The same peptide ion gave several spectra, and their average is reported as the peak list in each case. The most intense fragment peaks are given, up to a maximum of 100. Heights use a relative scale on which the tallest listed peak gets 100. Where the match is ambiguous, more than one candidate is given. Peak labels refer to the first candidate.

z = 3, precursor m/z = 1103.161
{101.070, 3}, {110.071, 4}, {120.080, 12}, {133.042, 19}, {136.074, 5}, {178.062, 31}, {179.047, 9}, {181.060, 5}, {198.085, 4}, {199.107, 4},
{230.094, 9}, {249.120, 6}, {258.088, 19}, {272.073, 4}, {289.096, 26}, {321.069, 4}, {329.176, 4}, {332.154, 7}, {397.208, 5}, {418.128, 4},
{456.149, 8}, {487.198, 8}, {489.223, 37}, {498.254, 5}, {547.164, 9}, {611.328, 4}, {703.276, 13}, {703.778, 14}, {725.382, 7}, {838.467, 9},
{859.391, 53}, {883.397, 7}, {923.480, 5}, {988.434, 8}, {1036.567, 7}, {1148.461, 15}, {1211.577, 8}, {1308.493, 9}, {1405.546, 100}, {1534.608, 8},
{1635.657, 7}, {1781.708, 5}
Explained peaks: 179.047 -> y1, 489.223 -> y4, 859.391 -> y7, 988.434 -> y8, 1148.461 -> y9, 1308.493 -> y10, 1405.546 -> y11, 703.276 -> y11²⁺, 1781.708 -> y14, 289.096 -> b2, 487.198 -> b4, 883.397 -> b8, 1211.577 -> b11, 272.073 -> b2-NH3, 133.042 -> a1, 199.107 -> internal-PT, 230.094 -> internal-PC(+57.02)-CO, 249.120 -> internal-TF, 258.088 -> internal-PC(+57.02), 321.069 -> internal-C(+57.02)C(+57.02), 329.176 -> internal-TLN, 397.208 -> internal-PGLE, 498.254 -> internal-PGLET, 547.164 -> internal-PC(+57.02)C(+57.02)E, 101.070 -> Q immonium, 120.080 -> F immonium, 703.778 -> y11²⁺ M+1
Top candidate: C(+57.02)QPTPGLETLNLTTFTQPC(+57.02)C(+57.02)EPC(+57.02)LPRGC(+57.02) (prob. 90%)
Molecular formula: C137H219N39O46S5; Monoisotopic mass: 3306.4600 Da; Share of listed intensity explained: 78%; Bonds covered: 12 of 27

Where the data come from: The sample is from Homo sapiens. Peptide fragmentation: HCD.